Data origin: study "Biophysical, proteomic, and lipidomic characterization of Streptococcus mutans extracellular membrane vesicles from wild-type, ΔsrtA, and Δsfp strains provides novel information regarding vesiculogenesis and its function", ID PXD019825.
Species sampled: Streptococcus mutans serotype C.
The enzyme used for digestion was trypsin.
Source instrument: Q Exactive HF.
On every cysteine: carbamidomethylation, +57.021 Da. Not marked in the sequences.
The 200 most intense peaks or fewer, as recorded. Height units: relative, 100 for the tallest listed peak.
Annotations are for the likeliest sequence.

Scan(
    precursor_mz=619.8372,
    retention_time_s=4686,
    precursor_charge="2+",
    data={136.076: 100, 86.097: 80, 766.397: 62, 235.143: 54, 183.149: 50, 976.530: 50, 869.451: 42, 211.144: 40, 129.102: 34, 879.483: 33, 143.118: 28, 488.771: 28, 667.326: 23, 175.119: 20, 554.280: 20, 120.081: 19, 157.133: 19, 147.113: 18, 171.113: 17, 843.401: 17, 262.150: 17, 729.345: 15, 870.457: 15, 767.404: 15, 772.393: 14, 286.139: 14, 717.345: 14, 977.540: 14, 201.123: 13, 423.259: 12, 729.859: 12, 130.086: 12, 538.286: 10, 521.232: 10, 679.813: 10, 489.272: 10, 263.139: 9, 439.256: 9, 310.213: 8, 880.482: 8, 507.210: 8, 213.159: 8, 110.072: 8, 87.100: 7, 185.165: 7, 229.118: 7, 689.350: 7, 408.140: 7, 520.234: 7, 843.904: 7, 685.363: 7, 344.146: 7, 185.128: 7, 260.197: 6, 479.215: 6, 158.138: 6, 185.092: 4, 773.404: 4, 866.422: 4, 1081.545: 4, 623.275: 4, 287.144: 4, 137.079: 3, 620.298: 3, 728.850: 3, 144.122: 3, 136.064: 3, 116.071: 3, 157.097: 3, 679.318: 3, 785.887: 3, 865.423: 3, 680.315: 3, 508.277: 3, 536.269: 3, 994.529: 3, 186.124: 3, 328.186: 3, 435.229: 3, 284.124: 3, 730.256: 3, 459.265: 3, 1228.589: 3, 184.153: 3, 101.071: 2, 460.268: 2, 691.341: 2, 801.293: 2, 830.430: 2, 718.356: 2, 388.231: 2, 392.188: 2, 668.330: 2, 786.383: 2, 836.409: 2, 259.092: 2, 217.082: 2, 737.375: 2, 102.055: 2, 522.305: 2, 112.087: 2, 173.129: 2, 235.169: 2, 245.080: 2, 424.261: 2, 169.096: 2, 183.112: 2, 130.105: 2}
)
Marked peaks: 86.097 L/I immonium, 87.100 L/I immonium iso1, 102.055 E immonium, 129.102 y1-H2O+, 130.086 y1-NH3+, 130.105 y1-H2O+ iso1, 136.076 Y immonium, 137.079 Y immonium iso1, 147.113 y1+, 183.149 int PL-CO, 184.153 int PL-CO iso1, 185.165 int LV-CO, 201.123 int VE-CO, 211.144 int PL, 213.159 int LV, 229.118 int VE, 235.143 a2+, 260.197 y2+, 263.139 b2+, 310.213 int PLV, 344.146 int VED, 408.140 int EDY, 423.259 y3+, 424.261 y3+ iso1, 439.256 int PLVE, 488.771 y8++, 489.272 y8++ iso1, 507.210 int VEDY, 538.286 y4+, 554.280 int PLVED, 667.326 y5+, 668.330 y5+ iso1, 717.345 int PLVEDY, 766.397 y6+, 767.404 y6+ iso1, 879.483 y7+, 880.482 y7+ iso1, 976.530 y8+, 977.540 y8+ iso1
Peptide candidates:
  VYPLVEDYIK (near certain, 99%)
Chemical formula: C60H91N11O17
Calculated monoisotopic mass: 1237.6594 Da
Precursor mass error: +0.3 ppm
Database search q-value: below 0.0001
Neutral mass: 1237.660 Da
Order not fixed by the main ion series: V1-Y2